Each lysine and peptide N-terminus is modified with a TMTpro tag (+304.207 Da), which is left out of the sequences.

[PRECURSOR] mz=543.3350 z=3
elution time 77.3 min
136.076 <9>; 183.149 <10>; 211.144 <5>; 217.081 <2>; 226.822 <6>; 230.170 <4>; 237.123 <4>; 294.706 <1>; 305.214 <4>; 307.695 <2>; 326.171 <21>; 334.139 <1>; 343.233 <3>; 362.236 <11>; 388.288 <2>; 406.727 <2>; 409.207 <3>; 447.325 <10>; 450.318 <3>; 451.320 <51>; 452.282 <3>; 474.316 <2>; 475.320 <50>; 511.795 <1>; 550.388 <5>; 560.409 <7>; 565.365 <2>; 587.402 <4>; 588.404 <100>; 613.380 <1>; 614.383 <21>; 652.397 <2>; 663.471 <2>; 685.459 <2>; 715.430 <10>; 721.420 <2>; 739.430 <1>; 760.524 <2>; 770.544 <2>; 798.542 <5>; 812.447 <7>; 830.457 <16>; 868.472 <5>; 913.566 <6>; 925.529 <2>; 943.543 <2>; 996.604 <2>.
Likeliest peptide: GILPIDTYK
Conf.: 0.99
Next best: nothing close
Chemical formula: C64[13C]14H128N12[15N]4O20
Calculated monoisotopic mass: 1626.9842 Da
Error: -0.6 ppm
Precursor neutral mass: 1626.983 Da
Residues the ladder does not order: none
Ion assignments: 136.08: Imm-Y, 183.15: LP-28 internal, 211.14: LP internal, 217.08: DT internal, 305.21: tag ion, 307.70: y2^2, 326.17: PID internal, 362.24: b1, 406.73: y4-18^2, 447.33: a2, 451.32: y1, 475.32: b2, 511.80: y6-18^2, 560.41: a3, 588.40: b3, 614.38: y2, 685.46: b4, 715.43: y3, 770.54: a5, 798.54: b5, 812.45: y4-18, 830.46: y4, 913.57: b6, 925.53: y5-18, 943.54: y5, 996.60: b7-18

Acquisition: Protease for the digest: trypsin. Mass spectrometer used: Orbitrap Fusion Lumos.